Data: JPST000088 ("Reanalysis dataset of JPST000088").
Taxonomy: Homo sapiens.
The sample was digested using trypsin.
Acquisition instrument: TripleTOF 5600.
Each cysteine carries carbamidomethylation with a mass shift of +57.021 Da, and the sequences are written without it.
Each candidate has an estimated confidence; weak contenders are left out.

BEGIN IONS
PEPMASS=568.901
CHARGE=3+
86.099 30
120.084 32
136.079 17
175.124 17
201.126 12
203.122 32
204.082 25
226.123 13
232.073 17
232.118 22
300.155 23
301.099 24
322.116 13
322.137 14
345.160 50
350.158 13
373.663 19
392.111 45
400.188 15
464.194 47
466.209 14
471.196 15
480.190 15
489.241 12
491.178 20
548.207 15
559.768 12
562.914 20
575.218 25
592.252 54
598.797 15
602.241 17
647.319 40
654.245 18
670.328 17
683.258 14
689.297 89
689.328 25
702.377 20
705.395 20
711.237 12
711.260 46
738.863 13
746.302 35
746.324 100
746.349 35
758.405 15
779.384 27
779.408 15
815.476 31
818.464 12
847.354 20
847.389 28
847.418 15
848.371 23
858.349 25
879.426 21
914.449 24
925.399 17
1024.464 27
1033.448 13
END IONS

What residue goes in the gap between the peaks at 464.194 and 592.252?
The gap is 128.058, which matches glutamine (Q), residue mass 128.059.

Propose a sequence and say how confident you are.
{"CACVYGFTGPQCER": 0.99}

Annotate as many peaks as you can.
204.082 a2+
232.073 b2+
345.160 y5++
373.663 y6++
392.111 b3+
464.194 y3+
480.190 internal CVYG
491.178 b4+
575.218 y4-NH3+
592.252 y4+
654.245 b5+
689.297 y5+
711.260 b6+
746.324 y6+
847.389 y7+
1033.448 y9-H2O+

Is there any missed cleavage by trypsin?
No site was missed.

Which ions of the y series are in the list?
y3, y4, y5, y6 and y7.

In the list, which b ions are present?
b2, b3, b4, b5 and b6.